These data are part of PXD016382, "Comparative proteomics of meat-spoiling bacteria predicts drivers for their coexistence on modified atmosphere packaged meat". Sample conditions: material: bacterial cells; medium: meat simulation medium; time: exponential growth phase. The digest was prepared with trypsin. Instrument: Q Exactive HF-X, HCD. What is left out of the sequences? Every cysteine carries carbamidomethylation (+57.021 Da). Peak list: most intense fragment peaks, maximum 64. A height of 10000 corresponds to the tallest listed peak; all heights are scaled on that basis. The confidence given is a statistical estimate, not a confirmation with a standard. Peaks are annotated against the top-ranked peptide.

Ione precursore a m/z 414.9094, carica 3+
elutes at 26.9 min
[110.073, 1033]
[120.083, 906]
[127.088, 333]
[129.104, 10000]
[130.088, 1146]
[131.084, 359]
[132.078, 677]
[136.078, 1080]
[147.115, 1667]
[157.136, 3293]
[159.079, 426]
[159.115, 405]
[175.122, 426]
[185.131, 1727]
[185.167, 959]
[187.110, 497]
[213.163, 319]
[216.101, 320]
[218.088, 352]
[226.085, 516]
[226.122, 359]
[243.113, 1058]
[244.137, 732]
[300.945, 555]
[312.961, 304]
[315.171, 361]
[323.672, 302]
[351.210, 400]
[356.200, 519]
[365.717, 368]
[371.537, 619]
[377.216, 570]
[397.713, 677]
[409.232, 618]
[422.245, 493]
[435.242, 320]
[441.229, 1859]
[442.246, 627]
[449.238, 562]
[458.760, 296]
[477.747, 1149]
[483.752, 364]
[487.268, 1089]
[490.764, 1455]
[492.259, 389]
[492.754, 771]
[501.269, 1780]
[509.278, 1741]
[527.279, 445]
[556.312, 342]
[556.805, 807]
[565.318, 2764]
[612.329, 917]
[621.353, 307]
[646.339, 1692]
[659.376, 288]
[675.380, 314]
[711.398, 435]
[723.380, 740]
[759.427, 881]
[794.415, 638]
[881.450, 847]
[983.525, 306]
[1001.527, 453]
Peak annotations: 110.07 = H immonium; 120.08 = F immonium; 129.10 = y1-H2O; 130.09 = y1-NH3; 147.12 = y1; 216.10 = internal SAG; 323.67 = y6++; 351.21 = y3; 356.20 = internal NQL; 377.22 = y10+++; 409.23 = p-NH3+++; 422.25 = y4; 435.24 = y8-H2O++; 492.26 = y9-H2O++; 492.75 = y9-NH3++; 501.27 = y9++; 509.28 = y5; 556.31 = y10-H2O++; 556.81 = y10-NH3++; 565.32 = y10++; 646.34 = y6; 759.43 = y7; 983.53 = y9-H2O; 1001.53 = y9
Shortlist:
1. IKNQLHSAGFK: almost certain, 99%
PTMs: none | Monoisotopic mass: 1241.6881 Da | Cleavages seen: 8 of 10 | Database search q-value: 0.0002 | Protein's organism: Carnobacterium maltaromaticum | Precursor neutral mass: 1241.706 Da